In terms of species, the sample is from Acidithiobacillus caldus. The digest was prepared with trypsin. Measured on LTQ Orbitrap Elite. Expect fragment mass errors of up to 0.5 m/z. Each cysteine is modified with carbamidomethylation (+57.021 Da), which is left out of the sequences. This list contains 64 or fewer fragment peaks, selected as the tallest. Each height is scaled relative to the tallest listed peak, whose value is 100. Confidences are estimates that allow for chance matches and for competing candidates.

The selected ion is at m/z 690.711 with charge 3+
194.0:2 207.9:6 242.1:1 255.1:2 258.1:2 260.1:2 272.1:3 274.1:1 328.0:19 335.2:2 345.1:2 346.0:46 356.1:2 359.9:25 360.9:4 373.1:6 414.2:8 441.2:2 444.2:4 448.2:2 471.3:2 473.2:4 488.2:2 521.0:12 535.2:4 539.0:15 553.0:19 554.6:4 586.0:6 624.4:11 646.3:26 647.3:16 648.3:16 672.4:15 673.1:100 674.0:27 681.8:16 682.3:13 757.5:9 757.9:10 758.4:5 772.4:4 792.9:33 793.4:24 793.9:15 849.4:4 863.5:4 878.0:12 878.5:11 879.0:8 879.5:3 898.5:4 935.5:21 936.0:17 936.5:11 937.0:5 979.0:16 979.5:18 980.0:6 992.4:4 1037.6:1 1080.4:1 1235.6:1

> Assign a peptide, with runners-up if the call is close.
ISDGLAAAERGKEELALAQK
Estimated confidence: high
Other contenders: -

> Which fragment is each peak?
y3+ (346.0) | b4+ (373.1) | y4-H2O+ (441.2) | b11++ (521.0) | y18+++ (624.4) | y14++ (757.5) | y7+ (772.4) | y15++ (792.9) | y16++ (849.4) | y17++ (878.0) | b18++ (898.5) | y18++ (935.5) | y19++ (979.0)

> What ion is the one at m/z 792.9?
At m/z 792.9: y15++, corresponding to the last 15 residues (AAAERGKEELALAQK), charge 2+.

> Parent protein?
ATP synthase subunit b (atpF, A0A1E7YIZ8), residues 43 to 62.

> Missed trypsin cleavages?
Yes: after R10 and K12 (2 in all).

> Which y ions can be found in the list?
y3, y7, y14, y15, y16, y17, y18 and y19.